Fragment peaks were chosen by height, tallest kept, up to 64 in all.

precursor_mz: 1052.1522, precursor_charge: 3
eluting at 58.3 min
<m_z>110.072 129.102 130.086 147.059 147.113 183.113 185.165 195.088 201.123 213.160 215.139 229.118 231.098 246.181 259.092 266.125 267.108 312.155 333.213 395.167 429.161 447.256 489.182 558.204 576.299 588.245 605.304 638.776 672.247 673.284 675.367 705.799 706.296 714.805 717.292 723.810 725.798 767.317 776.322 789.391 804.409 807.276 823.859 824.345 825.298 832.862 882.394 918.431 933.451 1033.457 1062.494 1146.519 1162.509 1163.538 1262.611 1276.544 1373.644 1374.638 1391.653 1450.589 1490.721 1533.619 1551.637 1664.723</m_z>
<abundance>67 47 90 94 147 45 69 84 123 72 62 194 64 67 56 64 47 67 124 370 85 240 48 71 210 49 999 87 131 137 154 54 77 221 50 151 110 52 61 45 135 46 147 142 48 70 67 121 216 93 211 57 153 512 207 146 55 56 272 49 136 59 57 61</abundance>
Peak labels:
605.304 → b6
1163.538 → y10
395.167 → b4
1391.653 → y12
447.256 → y4
933.451 → y8
1062.494 → y9
576.299 → y5
1262.611 → y11
229.118 → int. VE
675.367 → y6
1162.509 → b11
823.859 → b15-H2O^2
147.113 → y1
1276.544 → b12
824.345 → b15-NH3^2
1490.721 → y13
804.409 → y7
672.247 → int. PSEDEN
333.213 → y3
201.123 → int. VT
918.431 → b9
725.798 → b13^2
1033.457 → b10
130.086 → y1-NH3
638.776 → b12^2
429.161 → int. PSED
195.088 → b2
213.160 → int. LV
558.204 → int. PSEDE
832.862 → b15^2
185.165 → int. LV-CO
882.394 → b16^2
110.072 → imm(H)
246.181 → y2
266.125 → b3
231.098 → int. TE
215.139 → int. TL
776.322 → b14^2
1664.723 → b15
1533.619 → b14-H2O
1146.519 → y10-NH3
1551.637 → b14
1374.638 → y12-NH3
259.092 → int. EE
1373.644 → y12-H2O
767.317 → b14-H2O^2
717.292 → b13-NH3^2
1450.589 → b13
489.182 → int. TEEE
129.102 → y1-H2O
789.391 → b8
183.113 → int. VT-H2O
First choice: HGAEPLPSEDENC(pam)TLVEVTEEEVENSVK
Estimated probability: 90%
Intensity explained: 88% | Bonds covered: 24 of 27 | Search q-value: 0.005 | Source protein: Calcium/calmodulin-dependent protein kinase kinase 2 (CAMKK2, Q96RR4) | Residues: 449-476 | Organism: Homo sapiens | Neutral mass: 3153.435 Da | Residues whose order the peaks leave open: H1-G2, P5-L6, P7-S8

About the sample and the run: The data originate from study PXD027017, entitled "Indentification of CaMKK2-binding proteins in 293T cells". Sample species: Homo sapiens. Recorded for this sample: strain: HEK293T; material: cells; genotype: overexpression of Flag-CaMKK2; treatment: pull-down with bait Flag-CaMKK2; extract: anti-Flag immunoprecipitate. The proteins had been digested by trypsin. Fragmentation was carried out by HCD, with Q Exactive as the instrument.